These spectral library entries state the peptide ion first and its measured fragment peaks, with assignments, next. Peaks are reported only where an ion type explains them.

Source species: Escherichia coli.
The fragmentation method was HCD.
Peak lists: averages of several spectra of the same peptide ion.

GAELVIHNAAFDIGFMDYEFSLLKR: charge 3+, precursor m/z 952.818
201.125 131 internal SL
215.140 164 internal EL-CO
230.115 138 a3
243.136 101 internal EL
258.110 366 b3
263.104 137 internal FD
277.121 166 internal EF
286.142 112 internal DIG
303.216 146 y2
334.142 106 internal AFD
343.201 102 a4
371.196 346 b4
416.301 147 y3
470.265 281 b5
528.301 227 y8++
529.387 101 y4
585.815 112 y9++
616.418 278 y5
619.814 160 b12++
651.334 206 y10++
720.407 172 b7
724.869 166 y11++
763.490 513 y6
809.923 129 y13++
834.454 152 b8
892.533 481 y7
905.489 290 b9
1055.596 641 y8
1069.032 120 y18++
1123.593 234 b11
1137.566 261 y19++
1170.623 999 y9
1194.109 155 y20++
1238.624 849 b12
1301.666 732 y10
1351.708 297 b13
1408.730 432 b14
1448.738 257 y11
1505.755 779 y12
1555.803 152 b15
1618.834 155 y13
1733.859 127 y14
Estimated confidence: 99%

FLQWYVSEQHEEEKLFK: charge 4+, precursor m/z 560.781
101.072 212 imm(Q)
102.056 99 imm(E)
110.072 155 imm(H)
120.081 999 imm(F)
129.103 360 y1-H2O
130.087 144 y1-NH3
136.076 687 imm(Y)
147.113 290 y1
159.092 139 imm(W)
189.087 53 internal SE-CO
217.082 51 internal SE
233.165 588 a2
242.150 89 internal LQ
261.160 198 b2
287.151 89 internal QW-CO
294.182 264 y2
315.146 51 internal QW
322.156 105 internal WY-CO
350.151 60 internal WY
389.219 220 b3
407.266 84 y3
530.279 128 y8++
535.362 52 y4
575.298 73 b4
585.303 79 y9-H2O++
585.797 145 y9-NH3++
658.829 55 y10++
693.341 74 y11-H2O++
702.345 588 y11++
738.363 67 b5
751.879 253 y12++
793.448 71 y6
833.411 124 y13++
922.490 122 y7
1059.550 114 y8
Estimated confidence: 99%

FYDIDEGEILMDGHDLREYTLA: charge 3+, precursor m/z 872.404
283.145 999 a2
311.140 295 b2
426.167 474 b3
431.142 183 internal DEGE
752.384 74 y6
865.482 250 y7
916.943 73 y16++
917.434 80 y16++ 13C
980.495 118 y8
981.482 109 y17++
1038.980 141 y18++
1095.532 79 y19++
1153.035 134 y20++
1174.591 291 y10
1289.616 286 y11
1420.658 343 y12
1533.746 331 y13
1646.825 101 y14
Estimated confidence: 99%

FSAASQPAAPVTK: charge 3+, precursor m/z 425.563
101.071 325 imm(Q)
115.087 90 internal AA-CO
120.081 999 imm(F)
129.102 461 y1-H2O
130.086 224 y1-NH3
143.081 90 internal AA
147.113 328 y1
169.133 181 internal PV-CO
183.113 51 internal VT-H2O
197.128 267 internal PV
198.087 70 internal SQ-H2O
201.123 57 internal VT
207.113 164 a2
216.098 80 internal SQ
217.097 181 b2-H2O
222.644 48 y4++
230.150 103 y2-H2O
235.107 120 b2
248.160 412 y2
288.134 327 b3-H2O
298.176 132 internal PVT
306.144 163 b3
337.186 53 internal PAAP
342.208 169 y7++
347.228 60 y3
349.186 70 a4
377.182 185 b4
436.255 66 internal PAAPV
444.281 621 y4
446.203 112 b5-H2O
464.214 62 b5
515.320 296 y5
574.261 48 b6-H2O
575.246 58 b6-NH3
586.355 245 y6
592.271 71 b6
683.408 499 y7
Estimated confidence: 99%

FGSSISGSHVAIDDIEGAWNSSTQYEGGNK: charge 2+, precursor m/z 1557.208
261.156 96 y2
318.177 119 y3
361.150 56 b4-H2O
375.198 804 y4
486.230 95 y5-H2O
504.241 447 y5
667.304 571 y6
705.316 53 b8-H2O
777.351 57 y7-H2O
778.337 132 y7-NH3
795.362 256 y7
832.395 189 a9
842.378 225 b9-H2O
860.389 595 b9
896.410 294 y8
931.462 332 a10
941.446 118 b10-H2O
959.458 999 b10
983.442 304 y9
1002.500 50 a11
1012.483 72 b11-H2O
1030.495 590 b11
1070.474 426 y10
1115.581 65 a12
1143.579 534 b12
1167.493 86 y11-NH3
1184.518 485 y11
1196.045 62 y22++
1258.606 445 b13
1311.588 110 y25++
1353.574 77 y12-NH3
1370.598 451 y12
1373.632 518 b14
1441.632 124 y13
1486.720 266 b15
1498.657 507 y14
1548.196 288 parent-H2O++
1597.736 54 b16-H2O
1610.677 50 y15-NH3
1615.760 395 b16
1627.699 271 y15
1672.781 107 b17
1740.786 320 y16
1743.819 330 b18
1855.819 278 y17
1929.904 178 b19
1970.843 329 y18
2043.937 150 b20
2083.922 165 y19
2137.920 84 y20-NH3
2154.945 427 y20
2391.063 66 y22
2447.095 87 b24
Estimated confidence: 99%